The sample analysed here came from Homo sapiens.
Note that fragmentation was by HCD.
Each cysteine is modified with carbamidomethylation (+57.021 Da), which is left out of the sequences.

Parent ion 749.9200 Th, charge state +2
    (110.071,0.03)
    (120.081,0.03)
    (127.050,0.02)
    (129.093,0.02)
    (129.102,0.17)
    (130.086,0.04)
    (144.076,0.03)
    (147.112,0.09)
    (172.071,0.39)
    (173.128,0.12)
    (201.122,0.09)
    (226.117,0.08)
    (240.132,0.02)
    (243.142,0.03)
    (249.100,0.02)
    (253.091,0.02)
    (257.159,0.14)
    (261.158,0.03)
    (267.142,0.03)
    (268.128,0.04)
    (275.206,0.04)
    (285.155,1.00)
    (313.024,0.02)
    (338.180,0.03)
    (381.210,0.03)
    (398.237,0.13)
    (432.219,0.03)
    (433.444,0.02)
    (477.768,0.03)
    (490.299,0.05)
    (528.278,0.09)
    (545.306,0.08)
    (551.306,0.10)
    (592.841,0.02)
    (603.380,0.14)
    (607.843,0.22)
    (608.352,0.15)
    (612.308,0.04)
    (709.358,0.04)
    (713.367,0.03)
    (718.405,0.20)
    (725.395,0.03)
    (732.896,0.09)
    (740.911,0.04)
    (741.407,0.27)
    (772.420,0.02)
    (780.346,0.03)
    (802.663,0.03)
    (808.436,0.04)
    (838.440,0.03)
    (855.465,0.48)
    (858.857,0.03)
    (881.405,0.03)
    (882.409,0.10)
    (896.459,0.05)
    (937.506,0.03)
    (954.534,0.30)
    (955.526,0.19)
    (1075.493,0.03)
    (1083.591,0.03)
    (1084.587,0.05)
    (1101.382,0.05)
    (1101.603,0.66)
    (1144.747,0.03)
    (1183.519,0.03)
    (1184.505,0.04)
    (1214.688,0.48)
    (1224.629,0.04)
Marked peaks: [(110.071, "H immonium"), (120.081, "F immonium"), (129.102, "y1-H2O+"), (130.086, "y1-NH3+"), (144.076, "a2+"), (147.112, "y1+"), (172.071, "b2+"), (243.142, "int(NK)"), (253.091, "int(HD)"), (257.159, "a3+"), (261.158, "int(IF)"), (267.142, "b3-H2O+"), (268.128, "b3-NH3+"), (275.206, "y2+"), (285.155, "b3+"), (381.210, "b4-NH3+"), (398.237, "b4+"), (477.768, "y8++"), (490.299, "y4+"), (528.278, "b5-NH3+"), (545.306, "b5+"), (551.306, "y9++"), (603.380, "y5+"), (607.843, "y10++"), (718.405, "y6+"), (740.911, "precursor-H2O++"), (741.407, "precursor-NH3++"), (838.440, "y7-NH3+"), (855.465, "y7+"), (896.459, "b8+"), (937.506, "y8-NH3+"), (954.534, "y8+"), (1083.591, "y9-H2O+"), (1084.587, "y9-NH3+"), (1101.603, "y9+"), (1214.688, "y10+"), (1224.629, "b11+")]
Sequences that fit:
- NGIIFVHDLTNKK - 99%
Modifications: none; Calculated monoisotopic mass: 1497.8304 Da; Precursor mass error: -3.3 ppm; Matched intensity: 79%; From protein: Rab-like protein 3 (RABL3, Q5HYI8); Residues: 89-101; Species: Homo sapiens; Neutral mass: 1497.825 Da